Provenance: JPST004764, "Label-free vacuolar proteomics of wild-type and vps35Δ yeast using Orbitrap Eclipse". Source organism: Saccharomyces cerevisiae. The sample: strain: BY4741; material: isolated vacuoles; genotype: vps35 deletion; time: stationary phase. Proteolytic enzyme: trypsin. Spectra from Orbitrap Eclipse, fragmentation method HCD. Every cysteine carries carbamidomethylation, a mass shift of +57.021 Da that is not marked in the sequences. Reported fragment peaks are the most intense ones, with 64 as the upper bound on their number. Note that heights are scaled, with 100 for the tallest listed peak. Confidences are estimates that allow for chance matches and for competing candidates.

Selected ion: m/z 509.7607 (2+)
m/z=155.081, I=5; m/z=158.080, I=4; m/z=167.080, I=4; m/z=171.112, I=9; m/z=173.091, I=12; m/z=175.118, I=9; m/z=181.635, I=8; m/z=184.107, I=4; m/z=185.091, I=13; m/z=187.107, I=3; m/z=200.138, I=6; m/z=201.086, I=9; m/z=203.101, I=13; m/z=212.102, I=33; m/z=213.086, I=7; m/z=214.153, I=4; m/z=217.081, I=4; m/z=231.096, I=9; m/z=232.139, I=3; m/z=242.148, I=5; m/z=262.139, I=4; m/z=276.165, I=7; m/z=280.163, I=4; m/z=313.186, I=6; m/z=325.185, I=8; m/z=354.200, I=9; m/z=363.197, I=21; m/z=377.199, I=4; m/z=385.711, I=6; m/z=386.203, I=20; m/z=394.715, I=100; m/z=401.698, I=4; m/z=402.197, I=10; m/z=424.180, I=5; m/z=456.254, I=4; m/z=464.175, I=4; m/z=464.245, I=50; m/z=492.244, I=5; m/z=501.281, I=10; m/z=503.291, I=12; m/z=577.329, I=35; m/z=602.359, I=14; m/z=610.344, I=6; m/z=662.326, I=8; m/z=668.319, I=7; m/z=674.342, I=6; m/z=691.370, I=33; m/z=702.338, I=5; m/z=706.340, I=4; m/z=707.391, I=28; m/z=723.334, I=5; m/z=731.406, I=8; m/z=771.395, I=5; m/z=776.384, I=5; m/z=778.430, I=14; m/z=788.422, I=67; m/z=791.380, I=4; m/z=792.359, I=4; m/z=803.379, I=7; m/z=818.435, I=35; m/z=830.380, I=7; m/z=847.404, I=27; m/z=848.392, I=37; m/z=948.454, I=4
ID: ETPNLTSTR (0.99)
Modifications: none
Elemental formula: C41H71N13O17
Monoisotopic mass: 1017.5091 Da
Cleavages seen: 7 of 8
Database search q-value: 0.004
Protein match: 25S rRNA (cytosine(2870)-C(5))-methyltransferase (NOP2, P40991)
Species: Saccharomyces cerevisiae
Peptide ends: one end was not made by the enzyme
Order taken from the database: E1-T2
What each peak is:
m/z=155.081, I=5 (?); m/z=158.080, I=4 (?); m/z=167.080, I=4 (?); m/z=171.112, I=9 (?); m/z=173.091, I=12 (?); m/z=175.118, I=9 (y1); m/z=181.635, I=8 (?); m/z=184.107, I=4 (int(PN-CO)); m/z=185.091, I=13 (?); m/z=187.107, I=3 (?); m/z=200.138, I=6 (?); m/z=201.086, I=9 (?); m/z=203.101, I=13 (a2); m/z=212.102, I=33 (int(PN)); m/z=213.086, I=7 (b2-H2O); m/z=214.153, I=4 (?); m/z=217.081, I=4 (?); m/z=231.096, I=9 (b2); m/z=232.139, I=3 (?); m/z=242.148, I=5 (?); m/z=262.139, I=4 (?); m/z=276.165, I=7 (y2); m/z=280.163, I=4 (y5-H2O++); m/z=313.186, I=6 (?); m/z=325.185, I=8 (int(PNL)); m/z=354.200, I=9 (?); m/z=363.197, I=21 (y3); m/z=377.199, I=4 (?); m/z=385.711, I=6 (y7-H2O++); m/z=386.203, I=20 (y7-NH3++); m/z=394.715, I=100 (y7++); m/z=401.698, I=4 (?); m/z=402.197, I=10 (?); m/z=424.180, I=5 (b4-H2O); m/z=456.254, I=4 (?); m/z=464.175, I=4 (?); m/z=464.245, I=50 (y4); m/z=492.244, I=5 (?); m/z=501.281, I=10 (?); m/z=503.291, I=12 (?); m/z=577.329, I=35 (y5); m/z=602.359, I=14 (?); m/z=610.344, I=6 (?); m/z=662.326, I=8 (?); m/z=668.319, I=7 (?); m/z=674.342, I=6 (y6-NH3); m/z=691.370, I=33 (y6); m/z=702.338, I=5 (?); m/z=706.340, I=4 (?); m/z=707.391, I=28 (?); m/z=723.334, I=5 (?); m/z=731.406, I=8 (?); m/z=771.395, I=5 (y7-NH3); m/z=776.384, I=5 (?); m/z=778.430, I=14 (?); m/z=788.422, I=67 (y7); m/z=791.380, I=4 (?); m/z=792.359, I=4 (?); m/z=803.379, I=7 (?); m/z=818.435, I=35 (?); m/z=830.380, I=7 (?); m/z=847.404, I=27 (?); m/z=848.392, I=37 (?); m/z=948.454, I=4 (?)